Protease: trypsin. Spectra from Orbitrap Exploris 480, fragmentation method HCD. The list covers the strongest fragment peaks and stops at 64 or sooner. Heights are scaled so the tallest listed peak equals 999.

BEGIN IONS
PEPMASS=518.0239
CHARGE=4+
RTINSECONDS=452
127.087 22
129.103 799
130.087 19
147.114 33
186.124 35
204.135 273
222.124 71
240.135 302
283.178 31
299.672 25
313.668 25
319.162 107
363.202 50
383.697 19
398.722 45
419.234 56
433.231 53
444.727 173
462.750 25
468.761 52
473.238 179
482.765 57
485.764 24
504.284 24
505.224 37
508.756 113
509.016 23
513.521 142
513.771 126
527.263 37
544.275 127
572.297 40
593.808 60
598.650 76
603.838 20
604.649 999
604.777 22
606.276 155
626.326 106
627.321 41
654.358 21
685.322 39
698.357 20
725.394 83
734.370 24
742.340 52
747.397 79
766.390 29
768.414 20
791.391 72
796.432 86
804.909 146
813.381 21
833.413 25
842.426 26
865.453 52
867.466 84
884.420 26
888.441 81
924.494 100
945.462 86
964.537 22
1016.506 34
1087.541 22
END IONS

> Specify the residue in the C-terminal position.
That is lysine (K).

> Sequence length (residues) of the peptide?
Residue count: 21.

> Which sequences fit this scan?
EKPSRGEVVAAGPGKTADDGK
Reliability: very strong, 99%

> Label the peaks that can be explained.
y1 = 147.114, y2 = 204.135, y3 = 319.162, y5 = 505.224, y6 = 606.276, y7 = 734.370, y8 = 791.391, y9 = 888.441, y9++ = 444.727, y10 = 945.462, y10++ = 473.238, y11 = 1016.506, y11++ = 508.756, y12 = 1087.541, y12++ = 544.275, y13++ = 593.808, y18+++ = 572.297, y19+++ = 604.649, y20++++ = 485.764, b5++ = 299.672, y1-H2O = 129.103, y1-NH3 = 130.087, y2-H2O = 186.124, b2-H2O = 240.135, b7-H2O = 766.390, b7-H2O++ = 383.697, b8-H2O = 865.453, b8-H2O++ = 433.231, b9-H2O++ = 482.765, precursor-H2O++++ = 513.521, precursor-NH3++++ = 513.771, int. PGK = 283.178, int. PSRGE = 527.263, int. PSRGEV = 626.326